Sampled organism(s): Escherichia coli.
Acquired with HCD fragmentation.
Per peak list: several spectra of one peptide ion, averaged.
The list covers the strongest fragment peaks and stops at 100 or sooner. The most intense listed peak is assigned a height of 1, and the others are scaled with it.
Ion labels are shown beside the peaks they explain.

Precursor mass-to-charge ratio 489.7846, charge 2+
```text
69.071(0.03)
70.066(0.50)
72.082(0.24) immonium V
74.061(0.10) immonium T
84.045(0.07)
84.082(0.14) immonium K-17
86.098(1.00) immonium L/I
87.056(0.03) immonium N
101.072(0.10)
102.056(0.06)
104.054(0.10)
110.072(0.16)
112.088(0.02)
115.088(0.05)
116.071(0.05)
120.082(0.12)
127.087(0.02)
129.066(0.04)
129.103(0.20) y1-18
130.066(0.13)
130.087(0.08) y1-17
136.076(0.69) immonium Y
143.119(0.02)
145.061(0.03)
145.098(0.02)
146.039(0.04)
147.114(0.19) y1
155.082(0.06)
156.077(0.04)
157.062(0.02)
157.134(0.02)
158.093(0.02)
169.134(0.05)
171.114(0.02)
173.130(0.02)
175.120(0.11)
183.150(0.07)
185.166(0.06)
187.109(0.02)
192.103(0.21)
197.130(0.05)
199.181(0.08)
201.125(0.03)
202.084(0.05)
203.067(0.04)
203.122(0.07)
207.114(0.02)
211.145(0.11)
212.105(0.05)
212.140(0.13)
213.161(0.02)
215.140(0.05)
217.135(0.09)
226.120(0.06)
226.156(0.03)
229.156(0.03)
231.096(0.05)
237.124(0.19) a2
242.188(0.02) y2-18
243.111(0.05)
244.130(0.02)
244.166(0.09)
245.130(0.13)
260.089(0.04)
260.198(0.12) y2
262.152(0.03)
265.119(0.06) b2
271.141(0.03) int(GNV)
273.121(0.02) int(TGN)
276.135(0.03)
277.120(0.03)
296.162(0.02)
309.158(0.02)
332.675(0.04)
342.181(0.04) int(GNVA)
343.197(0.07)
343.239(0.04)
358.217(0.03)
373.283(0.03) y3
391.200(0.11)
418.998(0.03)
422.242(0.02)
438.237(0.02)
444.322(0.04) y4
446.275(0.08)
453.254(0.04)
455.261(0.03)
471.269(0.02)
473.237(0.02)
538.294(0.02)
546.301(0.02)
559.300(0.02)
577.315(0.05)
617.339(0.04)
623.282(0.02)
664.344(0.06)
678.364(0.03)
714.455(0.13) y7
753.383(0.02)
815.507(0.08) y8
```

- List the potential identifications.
  YTGNVALLK (0.99)